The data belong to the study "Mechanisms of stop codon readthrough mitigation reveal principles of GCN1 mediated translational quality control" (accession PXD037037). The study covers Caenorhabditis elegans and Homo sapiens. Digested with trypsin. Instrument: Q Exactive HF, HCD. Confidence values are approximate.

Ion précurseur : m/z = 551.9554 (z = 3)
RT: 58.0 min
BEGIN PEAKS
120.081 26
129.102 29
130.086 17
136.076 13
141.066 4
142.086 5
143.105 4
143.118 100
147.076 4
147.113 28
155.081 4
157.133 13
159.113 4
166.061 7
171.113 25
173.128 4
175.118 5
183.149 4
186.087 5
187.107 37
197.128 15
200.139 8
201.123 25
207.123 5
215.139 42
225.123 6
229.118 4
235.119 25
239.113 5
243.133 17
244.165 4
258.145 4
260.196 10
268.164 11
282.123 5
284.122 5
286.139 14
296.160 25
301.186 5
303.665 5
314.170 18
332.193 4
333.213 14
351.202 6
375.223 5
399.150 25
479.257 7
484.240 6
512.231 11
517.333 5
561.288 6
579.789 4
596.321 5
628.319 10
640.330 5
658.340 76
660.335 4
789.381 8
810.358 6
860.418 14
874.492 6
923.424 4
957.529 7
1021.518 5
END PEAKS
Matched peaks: 129.102 (y1-H2O+), 130.086 (y1-NH3+), 143.118 (a2+), 147.113 (y1+), 171.113 (b2+), 215.139 (y3-NH3++), 258.145 (a3+), 286.139 (b3+), 296.160 (internal IEA-H2O), 314.170 (internal IEA), 333.213 (y2+), 517.333 (y4+), 579.789 (y9++), 596.321 (y10-CH4SO++), 628.319 (y10++), 874.492 (y7+), 957.529 (y8-CH4SO+), 1021.518 (y8+)
First choice: AVDIPHM(+15.99)DIEALK(+58.01)K, 0.75